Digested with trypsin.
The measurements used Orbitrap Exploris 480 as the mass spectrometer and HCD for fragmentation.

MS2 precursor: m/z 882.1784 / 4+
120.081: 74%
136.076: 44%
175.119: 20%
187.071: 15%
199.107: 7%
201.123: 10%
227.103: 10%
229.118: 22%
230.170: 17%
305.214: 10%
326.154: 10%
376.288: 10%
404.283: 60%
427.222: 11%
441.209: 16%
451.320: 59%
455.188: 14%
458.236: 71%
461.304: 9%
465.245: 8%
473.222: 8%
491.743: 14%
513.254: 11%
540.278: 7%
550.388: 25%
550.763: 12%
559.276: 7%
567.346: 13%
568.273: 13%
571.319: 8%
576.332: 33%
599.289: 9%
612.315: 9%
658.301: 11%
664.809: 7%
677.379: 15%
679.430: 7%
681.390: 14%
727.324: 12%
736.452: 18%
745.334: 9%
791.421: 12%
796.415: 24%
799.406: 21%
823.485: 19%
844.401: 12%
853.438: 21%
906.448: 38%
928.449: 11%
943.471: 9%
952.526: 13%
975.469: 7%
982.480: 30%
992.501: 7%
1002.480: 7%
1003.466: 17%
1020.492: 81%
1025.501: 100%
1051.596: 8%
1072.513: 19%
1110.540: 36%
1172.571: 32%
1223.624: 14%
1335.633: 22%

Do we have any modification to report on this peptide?
Yes, it has a TMTpro tag on the N-terminus.

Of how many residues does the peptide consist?
29 residues long.

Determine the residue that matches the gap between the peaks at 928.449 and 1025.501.
That is a gap of 97.052, so it matches proline (P) (residue mass 97.053).

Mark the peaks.
- 175.119: y1 +R
- 458.236: y4 +PGE
- 571.319: y5 +I
- 799.406: y7 +NN
- 928.449: y8 +E
- 1025.501: y9 +P
- 513.254: y9^2
- 1172.571: y10 +F
- 1335.633: y11 +Y
- 404.283: b1 +(tmtpro)-V
- 461.304: b2 +G
- 576.332: b3 +D
- 677.379: b4 +T
- 791.421: b5 +N
- 906.448: b6 +D
- 1020.492: b7 +N
- 441.209: y4-NH3
- 1002.480: b7-H2O
- 1003.466: b7-NH3
- 376.288: a1
- 992.501: a7
- 187.071: int. GE
- 199.107: int. PE-CO
- 201.123: int. VE-CO
- 227.103: int. PE
- 229.118: int. VE
- 326.154: int. PPM
- 455.188: int. PENN
- 473.222: int. PPMF
- 568.273: int. PENNI
- 658.301: int. PPMFGQ
- 120.081: imm F
- 136.076: imm Y
- 305.214: whole tag

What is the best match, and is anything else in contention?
{"(tmtpro)-VGDTNDNPPMFGQSVVEVYFPENNIPGER": 0.99}

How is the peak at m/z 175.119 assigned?
At m/z 175.119: y1, corresponding to the last residue (R), charge 1+.

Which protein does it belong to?
Protocadherin-7 (PCDH7, O60245), residues 525 to 553.

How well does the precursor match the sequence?
The error is +0.1 ppm, given a calculated m/z of 882.1783.